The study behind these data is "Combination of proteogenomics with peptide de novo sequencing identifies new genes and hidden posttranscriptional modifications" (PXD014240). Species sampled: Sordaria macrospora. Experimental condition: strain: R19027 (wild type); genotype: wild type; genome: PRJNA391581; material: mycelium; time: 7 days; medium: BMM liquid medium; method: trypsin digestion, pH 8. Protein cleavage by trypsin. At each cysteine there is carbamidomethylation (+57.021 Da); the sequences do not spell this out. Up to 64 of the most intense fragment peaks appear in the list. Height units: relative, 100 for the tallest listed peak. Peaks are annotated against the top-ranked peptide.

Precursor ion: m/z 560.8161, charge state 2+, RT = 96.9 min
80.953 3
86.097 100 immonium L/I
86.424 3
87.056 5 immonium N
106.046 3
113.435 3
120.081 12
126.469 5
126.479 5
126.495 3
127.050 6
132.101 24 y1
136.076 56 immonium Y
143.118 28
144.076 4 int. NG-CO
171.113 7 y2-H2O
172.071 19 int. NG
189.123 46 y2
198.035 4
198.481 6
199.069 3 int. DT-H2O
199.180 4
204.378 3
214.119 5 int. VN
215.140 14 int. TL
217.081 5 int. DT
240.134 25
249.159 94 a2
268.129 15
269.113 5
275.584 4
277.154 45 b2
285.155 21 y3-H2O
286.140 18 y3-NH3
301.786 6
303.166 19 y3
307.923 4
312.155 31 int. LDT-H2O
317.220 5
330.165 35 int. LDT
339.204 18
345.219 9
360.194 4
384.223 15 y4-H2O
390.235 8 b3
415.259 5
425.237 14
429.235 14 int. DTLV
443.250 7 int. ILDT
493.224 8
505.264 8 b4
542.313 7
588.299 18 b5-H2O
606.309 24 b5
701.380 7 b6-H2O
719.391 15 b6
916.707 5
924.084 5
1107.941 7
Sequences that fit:
1. YILDTLVNGL, probability 99%
Mass error: +0.1 ppm | Explained intensity: 74% | Bonds covered: 8 of 9 | Protein: glutamine--fructose-6-phosphate transaminase (isomerizing) (SMACR_00314, A0A8S9A5X9) | Organism: Sordaria macrospora | Precursor neutral mass: 1119.618 Da | Specificity: one end was not made by the enzyme